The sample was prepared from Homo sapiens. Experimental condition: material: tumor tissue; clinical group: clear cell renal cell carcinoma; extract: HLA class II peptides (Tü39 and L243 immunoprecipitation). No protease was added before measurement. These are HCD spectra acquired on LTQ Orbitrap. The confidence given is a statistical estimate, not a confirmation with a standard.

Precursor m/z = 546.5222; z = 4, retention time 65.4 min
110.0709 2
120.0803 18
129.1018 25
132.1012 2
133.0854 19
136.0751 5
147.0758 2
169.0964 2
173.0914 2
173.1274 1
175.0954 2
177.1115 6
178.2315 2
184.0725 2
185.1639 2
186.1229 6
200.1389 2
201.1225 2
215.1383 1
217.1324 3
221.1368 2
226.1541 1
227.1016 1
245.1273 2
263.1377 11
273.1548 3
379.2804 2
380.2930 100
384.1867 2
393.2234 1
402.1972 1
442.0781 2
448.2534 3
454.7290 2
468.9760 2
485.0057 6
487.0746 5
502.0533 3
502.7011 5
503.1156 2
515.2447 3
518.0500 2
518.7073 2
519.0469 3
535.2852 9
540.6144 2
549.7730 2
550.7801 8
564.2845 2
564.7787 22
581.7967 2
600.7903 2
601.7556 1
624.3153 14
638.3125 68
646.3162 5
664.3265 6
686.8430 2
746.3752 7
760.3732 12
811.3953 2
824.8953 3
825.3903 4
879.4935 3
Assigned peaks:
imm(F) 120.08
y2-H2O 245.13
y2 263.14
int(SGK) 273.15
int(ESGK) 402.20
y4 448.25
y8++ 454.73
b8++ 515.24
y5 535.29
b9++ 564.78
b10++ 638.31
y6-H2O 646.32
y6 664.33
b11++ 686.84
b12++ 760.37
y7 811.40
b13++ 824.90
b13++ M+1 825.39
Rank 1: WGREERQSVFPFESGKPF
Estimated probability: 90%
Precursor mass error: +0.0 ppm
Share of listed intensity explained: 39%
Cleavages seen: 8 of 17
Protein's organism: Homo sapiens